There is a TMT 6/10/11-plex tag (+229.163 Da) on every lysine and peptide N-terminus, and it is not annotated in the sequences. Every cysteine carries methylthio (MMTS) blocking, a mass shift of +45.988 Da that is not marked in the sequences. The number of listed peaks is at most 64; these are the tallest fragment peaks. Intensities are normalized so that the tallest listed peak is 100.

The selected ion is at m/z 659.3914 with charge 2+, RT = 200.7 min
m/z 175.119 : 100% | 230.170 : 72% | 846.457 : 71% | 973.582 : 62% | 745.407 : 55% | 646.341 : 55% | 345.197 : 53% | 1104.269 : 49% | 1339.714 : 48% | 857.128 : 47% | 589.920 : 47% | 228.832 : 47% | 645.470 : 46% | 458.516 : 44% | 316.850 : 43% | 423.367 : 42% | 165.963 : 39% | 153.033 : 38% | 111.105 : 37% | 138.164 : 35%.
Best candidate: DLGMVTILAR (99%)
Monoisotopic mass: 1316.7689 Da; Precursor mass error: -0.5 ppm; Explained intensity: 45%; Bond coverage: 5 of 9; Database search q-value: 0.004; Protein: ADAM metallopeptidase domain 2 (ADAM2, A0A5F9DME9); Position in protein: 253-262; Organism: Oryctolagus cuniculus; Order taken from the database: L2-M4, I7-A9
Fragment ions:
| m/z | ion |
|---|---|
| 175.119 | y1 |
| 973.582 | y9 |
| 345.197 | b1 |
| 646.341 | b4 |
| 745.407 | b5 |
| 846.457 | b6 |
| 230.170 | intact tag |

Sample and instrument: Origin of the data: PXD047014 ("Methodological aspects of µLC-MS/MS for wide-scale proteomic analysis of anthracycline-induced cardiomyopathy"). The biological source of the sample is Oryctolagus cuniculus. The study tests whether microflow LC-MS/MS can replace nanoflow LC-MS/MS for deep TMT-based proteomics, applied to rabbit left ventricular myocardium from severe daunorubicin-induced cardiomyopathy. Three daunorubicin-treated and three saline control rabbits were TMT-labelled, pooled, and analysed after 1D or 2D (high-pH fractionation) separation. Recorded for this sample: strain: New Zealand White; material: left ventricular myocardium; tmt channels: daunorubicin-treated and saline control, 3 animals each. Protease for the digest: trypsin. Fragment spectra were generated by HCD and measured on Q Exactive.